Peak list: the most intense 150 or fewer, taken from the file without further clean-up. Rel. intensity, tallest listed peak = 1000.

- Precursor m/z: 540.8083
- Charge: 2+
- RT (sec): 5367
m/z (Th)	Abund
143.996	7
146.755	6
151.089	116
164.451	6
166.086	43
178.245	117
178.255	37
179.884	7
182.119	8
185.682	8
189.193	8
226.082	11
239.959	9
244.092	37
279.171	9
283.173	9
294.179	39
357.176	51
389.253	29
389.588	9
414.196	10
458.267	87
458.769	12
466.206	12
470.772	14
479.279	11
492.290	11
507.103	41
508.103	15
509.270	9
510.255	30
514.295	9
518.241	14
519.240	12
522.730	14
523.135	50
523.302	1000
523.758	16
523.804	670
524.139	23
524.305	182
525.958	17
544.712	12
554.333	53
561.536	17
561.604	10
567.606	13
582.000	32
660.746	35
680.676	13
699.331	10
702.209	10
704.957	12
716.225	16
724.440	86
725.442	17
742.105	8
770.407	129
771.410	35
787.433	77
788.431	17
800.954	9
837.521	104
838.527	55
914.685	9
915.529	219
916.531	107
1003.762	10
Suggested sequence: NELGLFLKF [99%]
Modifications: none | Theoretical neutral mass: 1079.6015 Da | Share of listed intensity explained: 32% | Measured neutral mass: 1079.602 Da | Order not shown by the fragments: N1-E2, F6-L7
Ion assignments:
m/z 915.529: b8
m/z 770.407: b7-NH3
m/z 916.531: b8 13C
m/z 837.521: y7
m/z 458.267: b8++
m/z 724.440: y6
m/z 787.433: b7
m/z 838.527: y7 13C
m/z 554.333: y4
m/z 357.176: b3
m/z 166.086: y1
m/z 294.179: y2
m/z 244.092: b2
m/z 771.410: b7-NH3 13C
m/z 510.255: b5-NH3
m/z 389.253: y3-H2O
m/z 725.442: y6 13C
m/z 788.431: b7 13C
m/z 458.769: b8++ 13C
m/z 226.082: b2-H2O
m/z 414.196: b4
m/z 509.270: b5-H2O

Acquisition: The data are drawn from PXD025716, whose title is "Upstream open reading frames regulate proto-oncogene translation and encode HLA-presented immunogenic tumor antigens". Derived from Homo sapiens. Recorded for this sample: material: CD34-enriched hematopoietic progenitor cells from mobilized blood; clinical group: benign (no hematological malignancy); extract: HLA class I peptides (W6/32 immunoaffinity); method: nano-LC-MS/MS, Orbitrap Fusion Lumos, CID, positive. The workflow contained no protease digestion step. Fragmentation = CID.